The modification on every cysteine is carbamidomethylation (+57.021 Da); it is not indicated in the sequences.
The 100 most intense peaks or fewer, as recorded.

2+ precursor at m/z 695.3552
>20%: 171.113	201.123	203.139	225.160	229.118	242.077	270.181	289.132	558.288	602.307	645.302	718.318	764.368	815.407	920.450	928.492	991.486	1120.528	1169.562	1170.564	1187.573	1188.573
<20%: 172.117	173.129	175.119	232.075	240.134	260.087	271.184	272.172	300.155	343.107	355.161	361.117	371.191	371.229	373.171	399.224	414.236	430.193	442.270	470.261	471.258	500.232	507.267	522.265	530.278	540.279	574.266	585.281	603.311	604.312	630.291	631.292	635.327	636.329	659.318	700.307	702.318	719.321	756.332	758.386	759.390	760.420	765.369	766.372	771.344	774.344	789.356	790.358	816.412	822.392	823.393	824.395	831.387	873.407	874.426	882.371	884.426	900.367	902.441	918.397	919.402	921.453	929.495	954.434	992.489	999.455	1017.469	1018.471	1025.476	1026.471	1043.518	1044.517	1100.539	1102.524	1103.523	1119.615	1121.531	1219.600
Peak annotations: 203.139 y2+ +LA, 760.420 y8+, 920.450 y9+ +C, 991.486 y10+ +A, 1120.528 y11+ +E, 1219.600 y12+ +V, 171.113 b2+ +GL, 270.181 b3+ +V, 399.224 b4+ +E, 470.261 b5+ +A, 630.291 b6+ +C, 758.386 b7+ +K, 815.407 b8+ +G, 928.492 b9+ +I, 1043.518 b10+ +D, 522.265 b10++, 1100.539 b11+ +G, 1187.573 b12+ +S, 902.441 y9-H2O+, 1102.524 y11-H2O+, 1169.562 b12-H2O+, 585.281 b12-H2O++, 371.229 a4+, 242.077 internal DGS-H2O, 260.087 internal DGS, 300.155 internal VEA, 343.107 internal EAC-H2O, 361.117 internal EAC, 373.171 internal IDGS, 414.236 internal KGID, 172.117 b2+ iso1, 271.184 b3+ iso1, 631.292 b6+ iso1, 759.390 b7+ iso1, 816.412 b8+ iso1, 921.453 y9+ iso1, 929.495 b9+ iso1, 992.489 y10+ iso1, 1044.517 b10+ iso1, 1103.523 y11-H2O+ iso1, 1121.531 y11+ iso1, 1170.564 b12-H2O+ iso1, 1188.573 b12+ iso1
Top hit: GLVEACKGIDGSLA (0.99)
Chemical formula: C58H100N16O21S
Cleavages seen: 11 of 13
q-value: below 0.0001
Organism: Ruegeria pomeroyi
Neutral mass: 1388.696 Da
Residues whose order the peaks leave open: G1-L2, L13-A14

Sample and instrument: Organisms in this study: Alteromonas macleodii and Ruegeria pomeroyi DSS-3. Sample conditions: strain: DSS-3; material: cells; medium: glucose + acetate. enzyme=trypsin. Instrument | Orbitrap Fusion.